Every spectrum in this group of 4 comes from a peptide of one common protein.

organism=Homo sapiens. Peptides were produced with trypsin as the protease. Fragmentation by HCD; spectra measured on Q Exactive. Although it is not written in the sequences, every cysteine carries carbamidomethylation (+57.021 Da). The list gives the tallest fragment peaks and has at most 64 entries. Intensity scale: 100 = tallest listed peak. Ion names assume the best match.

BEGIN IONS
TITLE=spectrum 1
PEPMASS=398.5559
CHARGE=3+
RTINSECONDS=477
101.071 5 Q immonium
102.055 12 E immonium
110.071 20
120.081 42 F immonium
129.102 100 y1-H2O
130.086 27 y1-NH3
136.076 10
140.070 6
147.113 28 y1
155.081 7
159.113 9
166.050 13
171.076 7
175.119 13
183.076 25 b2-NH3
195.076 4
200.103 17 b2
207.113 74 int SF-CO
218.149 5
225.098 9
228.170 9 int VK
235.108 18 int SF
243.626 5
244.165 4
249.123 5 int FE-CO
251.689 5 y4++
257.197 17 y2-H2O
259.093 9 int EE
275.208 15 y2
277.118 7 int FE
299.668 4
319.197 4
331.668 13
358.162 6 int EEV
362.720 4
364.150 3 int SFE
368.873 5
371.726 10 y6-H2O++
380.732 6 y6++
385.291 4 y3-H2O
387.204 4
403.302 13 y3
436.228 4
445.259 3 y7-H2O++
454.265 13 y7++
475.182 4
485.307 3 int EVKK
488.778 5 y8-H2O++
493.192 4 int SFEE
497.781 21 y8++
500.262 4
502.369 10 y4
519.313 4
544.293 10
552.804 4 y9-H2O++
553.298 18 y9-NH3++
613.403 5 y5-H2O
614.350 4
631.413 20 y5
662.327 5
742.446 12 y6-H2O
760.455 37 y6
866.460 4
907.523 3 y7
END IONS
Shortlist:
1. AQSFEEVKKK - 0.99

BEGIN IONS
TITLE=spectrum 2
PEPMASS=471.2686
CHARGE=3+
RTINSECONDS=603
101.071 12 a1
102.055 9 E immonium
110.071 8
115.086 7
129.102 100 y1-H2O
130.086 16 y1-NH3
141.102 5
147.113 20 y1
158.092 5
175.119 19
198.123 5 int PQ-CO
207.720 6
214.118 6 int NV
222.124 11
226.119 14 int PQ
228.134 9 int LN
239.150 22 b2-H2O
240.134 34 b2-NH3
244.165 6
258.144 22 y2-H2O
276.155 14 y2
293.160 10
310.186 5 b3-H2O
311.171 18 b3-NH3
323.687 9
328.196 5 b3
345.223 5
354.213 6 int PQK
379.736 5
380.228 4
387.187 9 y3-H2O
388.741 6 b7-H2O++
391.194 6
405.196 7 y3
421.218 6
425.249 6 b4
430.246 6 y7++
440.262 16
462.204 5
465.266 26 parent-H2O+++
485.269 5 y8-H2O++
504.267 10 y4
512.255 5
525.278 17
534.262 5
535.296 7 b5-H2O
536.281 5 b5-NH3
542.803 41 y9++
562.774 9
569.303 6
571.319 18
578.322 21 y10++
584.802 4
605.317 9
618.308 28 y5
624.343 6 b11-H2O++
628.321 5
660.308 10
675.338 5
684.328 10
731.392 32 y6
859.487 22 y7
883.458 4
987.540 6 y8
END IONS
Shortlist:
1. QKAPQKLNVEEK - 0.99

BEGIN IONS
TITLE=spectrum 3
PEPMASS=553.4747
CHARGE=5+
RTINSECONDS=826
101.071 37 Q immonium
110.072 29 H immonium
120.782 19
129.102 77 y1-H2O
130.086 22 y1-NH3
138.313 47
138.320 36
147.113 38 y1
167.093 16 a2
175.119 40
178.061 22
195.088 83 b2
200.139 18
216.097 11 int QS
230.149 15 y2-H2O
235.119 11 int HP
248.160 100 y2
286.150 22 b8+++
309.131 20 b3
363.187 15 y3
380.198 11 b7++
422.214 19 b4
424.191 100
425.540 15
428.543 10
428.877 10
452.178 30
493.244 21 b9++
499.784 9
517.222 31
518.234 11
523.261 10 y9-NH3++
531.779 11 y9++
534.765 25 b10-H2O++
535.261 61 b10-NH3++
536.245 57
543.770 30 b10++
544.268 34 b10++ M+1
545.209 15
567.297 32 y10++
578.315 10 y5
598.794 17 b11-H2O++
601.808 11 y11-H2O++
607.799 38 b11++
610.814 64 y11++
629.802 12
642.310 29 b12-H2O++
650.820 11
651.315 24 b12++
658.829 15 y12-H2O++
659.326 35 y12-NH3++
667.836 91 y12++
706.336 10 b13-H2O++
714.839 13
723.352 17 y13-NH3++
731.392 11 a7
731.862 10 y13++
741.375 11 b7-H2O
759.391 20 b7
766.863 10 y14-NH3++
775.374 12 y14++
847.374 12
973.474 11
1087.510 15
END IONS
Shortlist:
1. GHNILSHPETQSQNSADRNVSKDTK - 0.99

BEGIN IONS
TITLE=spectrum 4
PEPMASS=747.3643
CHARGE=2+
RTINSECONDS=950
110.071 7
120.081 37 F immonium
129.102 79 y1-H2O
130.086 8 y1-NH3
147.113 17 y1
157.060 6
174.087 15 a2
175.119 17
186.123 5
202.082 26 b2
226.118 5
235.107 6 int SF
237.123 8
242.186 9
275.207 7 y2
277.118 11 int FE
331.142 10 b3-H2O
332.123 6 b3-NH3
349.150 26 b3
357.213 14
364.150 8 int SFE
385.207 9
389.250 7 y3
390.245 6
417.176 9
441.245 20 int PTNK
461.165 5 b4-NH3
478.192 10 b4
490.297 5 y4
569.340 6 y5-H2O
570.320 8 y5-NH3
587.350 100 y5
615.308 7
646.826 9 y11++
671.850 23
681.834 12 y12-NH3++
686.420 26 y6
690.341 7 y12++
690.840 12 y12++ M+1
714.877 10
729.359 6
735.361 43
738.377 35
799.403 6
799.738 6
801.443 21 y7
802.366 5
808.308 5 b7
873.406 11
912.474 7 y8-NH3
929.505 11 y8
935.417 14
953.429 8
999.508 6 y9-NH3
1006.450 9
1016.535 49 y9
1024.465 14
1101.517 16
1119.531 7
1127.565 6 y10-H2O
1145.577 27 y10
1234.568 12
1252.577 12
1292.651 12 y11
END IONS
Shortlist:
1. NSFESQDVPTNKK - 0.99

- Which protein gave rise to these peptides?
  Cardiomyopathy-associated protein 5 (CMYA5, Q8N3K9).